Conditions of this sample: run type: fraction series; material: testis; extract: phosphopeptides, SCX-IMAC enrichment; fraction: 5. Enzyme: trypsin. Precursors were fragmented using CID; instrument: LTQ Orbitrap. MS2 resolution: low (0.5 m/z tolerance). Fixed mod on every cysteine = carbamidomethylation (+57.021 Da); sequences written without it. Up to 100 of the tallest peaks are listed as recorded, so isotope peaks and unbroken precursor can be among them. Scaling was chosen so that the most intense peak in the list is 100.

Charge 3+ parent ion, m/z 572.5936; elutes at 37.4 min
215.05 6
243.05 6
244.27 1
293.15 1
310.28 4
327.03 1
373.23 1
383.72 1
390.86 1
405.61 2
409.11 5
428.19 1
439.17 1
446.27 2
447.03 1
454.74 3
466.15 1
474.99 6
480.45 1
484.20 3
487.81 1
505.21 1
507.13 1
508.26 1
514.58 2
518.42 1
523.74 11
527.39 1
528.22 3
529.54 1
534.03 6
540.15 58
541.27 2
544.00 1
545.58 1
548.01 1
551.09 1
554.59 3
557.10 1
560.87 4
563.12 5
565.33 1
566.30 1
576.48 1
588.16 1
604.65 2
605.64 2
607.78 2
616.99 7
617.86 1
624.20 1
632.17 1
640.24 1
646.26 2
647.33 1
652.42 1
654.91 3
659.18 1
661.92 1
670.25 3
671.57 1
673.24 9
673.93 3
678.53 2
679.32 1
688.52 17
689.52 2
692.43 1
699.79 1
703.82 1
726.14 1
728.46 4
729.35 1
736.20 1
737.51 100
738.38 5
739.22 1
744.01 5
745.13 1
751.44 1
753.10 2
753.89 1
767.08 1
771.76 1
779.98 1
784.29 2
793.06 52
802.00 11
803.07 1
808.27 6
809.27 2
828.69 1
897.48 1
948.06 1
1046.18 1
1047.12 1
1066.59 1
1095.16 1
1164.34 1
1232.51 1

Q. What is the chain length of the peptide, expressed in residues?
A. 14 residues.

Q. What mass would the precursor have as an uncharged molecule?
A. Mass (neutral) 1714.759 Da, computed as (m/z − 1.00728) × 3.

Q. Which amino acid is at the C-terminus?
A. Lysine, K.

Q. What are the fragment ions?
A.
  215.05 a2
  243.05 b2
  409.11 y3
  454.74 b8++
  484.20 b4
  523.74 y8++
  540.15 precursor-H3PO4+++
  604.65 b10++
  654.91 b12-H3PO4++
  670.25 b6
  673.24 y11++
  688.52 y12-H3PO4++
  737.51 y12++
  802.00 y13++
  808.27 y6
  809.27 y6 isotope

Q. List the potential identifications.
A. IEKIGEGT(ph)Y(ph)GVVYK
Confidence: secure

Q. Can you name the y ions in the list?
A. y3, y6, y8, y11, y12 and y13.

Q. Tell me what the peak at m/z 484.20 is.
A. m/z 484.20 is b4: the first 4 residues (IEKI), charge 1+.

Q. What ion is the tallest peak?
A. m/z 737.51 = y12++; the last 12 residues (KIGEGTYGVVYK), charge 2+.